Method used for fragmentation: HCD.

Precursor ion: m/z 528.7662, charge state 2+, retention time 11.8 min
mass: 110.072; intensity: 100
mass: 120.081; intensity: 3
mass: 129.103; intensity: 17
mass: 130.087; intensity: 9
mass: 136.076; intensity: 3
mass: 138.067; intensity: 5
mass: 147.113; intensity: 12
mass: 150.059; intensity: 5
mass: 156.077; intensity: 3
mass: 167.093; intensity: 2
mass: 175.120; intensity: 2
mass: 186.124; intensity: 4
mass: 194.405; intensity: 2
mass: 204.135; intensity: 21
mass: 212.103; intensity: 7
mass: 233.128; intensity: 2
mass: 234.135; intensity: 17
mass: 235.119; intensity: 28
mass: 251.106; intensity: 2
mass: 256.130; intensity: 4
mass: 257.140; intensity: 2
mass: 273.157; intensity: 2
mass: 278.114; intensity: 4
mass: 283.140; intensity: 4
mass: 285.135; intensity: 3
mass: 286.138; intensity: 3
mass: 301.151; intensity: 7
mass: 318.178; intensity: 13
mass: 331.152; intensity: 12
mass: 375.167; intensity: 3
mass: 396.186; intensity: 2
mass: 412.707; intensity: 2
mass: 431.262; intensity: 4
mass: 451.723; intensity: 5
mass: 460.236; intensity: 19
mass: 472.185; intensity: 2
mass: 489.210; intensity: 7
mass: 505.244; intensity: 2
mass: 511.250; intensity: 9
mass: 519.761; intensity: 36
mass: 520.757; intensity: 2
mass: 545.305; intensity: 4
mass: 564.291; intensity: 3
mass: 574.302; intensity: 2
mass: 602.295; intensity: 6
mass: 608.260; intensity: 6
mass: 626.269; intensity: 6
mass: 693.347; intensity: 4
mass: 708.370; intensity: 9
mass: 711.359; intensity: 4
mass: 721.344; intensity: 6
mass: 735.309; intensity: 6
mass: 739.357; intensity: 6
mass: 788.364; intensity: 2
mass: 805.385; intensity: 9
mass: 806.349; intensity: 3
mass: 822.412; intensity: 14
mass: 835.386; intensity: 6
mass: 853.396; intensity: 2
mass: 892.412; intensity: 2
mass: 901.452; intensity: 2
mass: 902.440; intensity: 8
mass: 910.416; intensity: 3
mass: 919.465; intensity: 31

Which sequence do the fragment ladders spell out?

Converting the precursor at m/z 528.7662 (2+) to neutral mass gives 1055.518 Da.

Take water plus a proton (19.018) as the start and read the y series from the C-terminus:
y1 147.113: +128.095 = K
y2 204.135: +57.022 = G
y3 318.178: +114.043 = N
y4 431.262: +113.084 = L/I
y5 545.305: +114.043 = N
y6 708.370: +163.065 = Y
y7 822.412: +114.042 = N
y8 919.465: +97.053 = P
The last y ion falls 137.06 short of MH+, which corresponds to H

Beginning at a proton (1.007), read the b ions from the N-terminus:
b2 235.119: +234.112 = a gap that could be A + Y, or F + S, or H + P
b? 626.269: +391.150 = a stretch that the mass alone does not identify
b? 739.357: +113.088 = L/I
b? 853.396: +114.039 = N
b? 910.416: +57.020 = G
Delta (MH+ - H2O - last b): 128.10 = K

Record: peptide HPNYNINGK, matched; mass 1055.515 Da, calculated. These steps cannot tell L from I.

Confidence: near certain
Fragment assignments:
110.072	Imm-H
129.103	y1-H2O
130.087	y1-NH3
136.076	Imm-Y
147.113	y1
186.124	y2-H2O
204.135	y2
212.103	internal PN
235.119	b2
273.157	y5^2+
278.114	internal NY
301.151	y3-NH3
318.178	y3
331.152	b3-H2O
375.167	internal PNY
431.262	y4
451.723	y8-NH3^2+
460.236	y8^2+
489.210	internal PNYN
505.244	internal NYNI
519.761	parent-H2O^2+
545.305	y5
602.295	internal PNYNI
608.260	b5-H2O
626.269	b5
708.370	y6
711.359	a6
721.344	b6-H2O
739.357	b6
805.385	y7-NH3
822.412	y7
835.386	b7-H2O
853.396	b7
892.412	b8-H2O
902.440	y8-NH3
910.416	b8
919.465	y8